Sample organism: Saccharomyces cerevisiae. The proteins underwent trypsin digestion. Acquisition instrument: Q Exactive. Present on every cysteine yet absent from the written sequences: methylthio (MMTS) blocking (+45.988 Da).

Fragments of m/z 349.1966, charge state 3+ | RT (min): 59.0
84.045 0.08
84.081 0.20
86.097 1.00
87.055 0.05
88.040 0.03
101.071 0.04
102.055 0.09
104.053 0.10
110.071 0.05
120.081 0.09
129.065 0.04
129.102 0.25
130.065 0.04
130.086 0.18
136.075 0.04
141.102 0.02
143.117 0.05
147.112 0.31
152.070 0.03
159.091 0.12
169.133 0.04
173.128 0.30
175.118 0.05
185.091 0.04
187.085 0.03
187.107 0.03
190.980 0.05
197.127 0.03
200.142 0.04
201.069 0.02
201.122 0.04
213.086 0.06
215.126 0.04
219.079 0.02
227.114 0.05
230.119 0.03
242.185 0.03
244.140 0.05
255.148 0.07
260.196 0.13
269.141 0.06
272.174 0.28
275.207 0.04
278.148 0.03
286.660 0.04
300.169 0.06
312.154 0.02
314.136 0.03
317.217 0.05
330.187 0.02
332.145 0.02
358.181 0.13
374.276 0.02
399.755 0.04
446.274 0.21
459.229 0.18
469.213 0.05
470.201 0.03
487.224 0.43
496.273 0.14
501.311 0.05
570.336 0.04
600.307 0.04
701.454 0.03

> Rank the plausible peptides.
SRNEIWIK [high, 99%]

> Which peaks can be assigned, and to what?
84.045: imm(E-H2O)
84.081: imm(K-NH3)
86.097: imm(L/I)
87.055: imm(N)
102.055: imm(E)
129.102: y1-H2O
130.086: y1-NH3
147.112: y1
159.091: imm(W)
215.126: y3-NH3++
227.114: b2-NH3
242.185: y2-H2O
244.140: b2
260.196: y2
272.174: int. IW-CO
300.169: int. IW
330.187: a3
358.181: b3
446.274: y3
459.229: a4
469.213: b4-H2O
470.201: b4-NH3
487.224: b4
600.307: b5

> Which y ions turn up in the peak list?
y1, y2 and y3.

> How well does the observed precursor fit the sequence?
The calculated m/z is 349.1978, so the error is -3.5 ppm.

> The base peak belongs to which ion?
For m/z 86.097, the assignment is imm(L/I): the immonium ion of leucine or isoleucine.